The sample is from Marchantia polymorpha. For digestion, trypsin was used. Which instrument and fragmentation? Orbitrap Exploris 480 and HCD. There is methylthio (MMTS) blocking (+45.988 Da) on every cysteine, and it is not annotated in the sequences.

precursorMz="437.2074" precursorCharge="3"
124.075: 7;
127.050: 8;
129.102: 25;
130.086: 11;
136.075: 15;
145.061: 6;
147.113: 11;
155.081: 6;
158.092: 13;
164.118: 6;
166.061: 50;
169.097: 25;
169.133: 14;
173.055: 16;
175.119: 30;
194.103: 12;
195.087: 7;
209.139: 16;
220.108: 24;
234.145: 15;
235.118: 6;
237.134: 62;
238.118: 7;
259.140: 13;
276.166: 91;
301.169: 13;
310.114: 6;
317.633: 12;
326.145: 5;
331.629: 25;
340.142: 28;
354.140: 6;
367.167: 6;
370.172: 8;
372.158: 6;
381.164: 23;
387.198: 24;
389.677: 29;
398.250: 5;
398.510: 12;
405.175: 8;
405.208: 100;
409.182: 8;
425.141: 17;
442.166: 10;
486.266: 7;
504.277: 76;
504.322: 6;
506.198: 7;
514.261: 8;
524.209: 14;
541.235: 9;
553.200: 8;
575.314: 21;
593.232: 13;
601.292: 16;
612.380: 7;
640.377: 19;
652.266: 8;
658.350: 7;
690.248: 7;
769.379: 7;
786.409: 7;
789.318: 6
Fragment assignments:
175.12  y1
276.17  y2
405.21  y3
504.28  y4
575.31  y5
658.35  y6
786.41  y7
237.13  b2
409.18  b4
524.21  b5
652.27  b6
158.09  y1-NH3
259.14  y2-NH3
387.20  y3-H2O
194.10  y3-H2O++
486.27  y4-H2O
769.38  y7-NH3
506.20  b5-H2O
317.63  b6-H2O++
789.32  b8-NH3
209.14  a2
145.06  internal GD-CO
155.08  internal T(-18.01)A
173.06  internal GD
195.09  internal HG
310.11  internal HGD
425.14  internal HGDD
Best hit: VHGDDQT(-18.01)AVETR - 90%
Modifications: dehydration on T7
Elemental formula: C53H84N18O21
Calculated monoisotopic mass: 1308.6058 Da
Observed mass: 1308.600 Da